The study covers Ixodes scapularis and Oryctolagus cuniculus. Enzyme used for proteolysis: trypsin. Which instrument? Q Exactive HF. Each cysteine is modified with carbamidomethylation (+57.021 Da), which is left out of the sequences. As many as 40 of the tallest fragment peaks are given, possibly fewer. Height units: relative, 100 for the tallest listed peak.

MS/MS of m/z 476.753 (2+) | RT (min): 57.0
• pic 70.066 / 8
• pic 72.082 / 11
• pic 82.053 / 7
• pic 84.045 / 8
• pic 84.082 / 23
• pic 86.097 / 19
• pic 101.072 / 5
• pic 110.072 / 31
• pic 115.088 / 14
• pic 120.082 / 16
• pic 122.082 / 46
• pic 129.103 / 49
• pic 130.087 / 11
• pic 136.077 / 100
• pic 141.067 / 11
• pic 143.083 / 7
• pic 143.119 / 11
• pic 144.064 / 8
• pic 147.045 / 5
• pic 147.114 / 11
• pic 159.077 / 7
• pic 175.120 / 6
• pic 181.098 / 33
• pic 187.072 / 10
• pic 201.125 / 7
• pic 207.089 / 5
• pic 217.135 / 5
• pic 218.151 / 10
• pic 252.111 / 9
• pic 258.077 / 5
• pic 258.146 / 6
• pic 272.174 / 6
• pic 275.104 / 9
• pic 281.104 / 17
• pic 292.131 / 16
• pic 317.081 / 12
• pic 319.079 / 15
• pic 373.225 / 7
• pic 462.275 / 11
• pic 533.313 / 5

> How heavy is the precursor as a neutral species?
The calculation (m/z − 1.00728) × 2 returns 951.491 Da.

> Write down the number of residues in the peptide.
The peptide is 8 residues long.

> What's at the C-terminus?
It is alanine (A).

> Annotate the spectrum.
218.151 [y2 +KA], 462.275 [y4 +PF], 533.313 [y5 +A], 292.131 [b2 +YQ], 201.125 [y2-17], 275.104 [b2-17], 373.225 [internal PFK], 70.066 [P immonium], 84.045 [Q-17 immonium], 84.082 [K-17 immonium], 101.072 [Q immonium], 120.082 [F immonium], 136.077 [Y immonium]

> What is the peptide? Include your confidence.
YQQAPFKA
Probability correct: 99%

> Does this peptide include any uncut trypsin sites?
Yes, 1; the enzyme did not cut after K7.

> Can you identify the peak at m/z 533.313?
m/z 533.313 represents y5, namely the last 5 residues (APFKA), charge 1+.

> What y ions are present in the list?
y2, y4 and y5.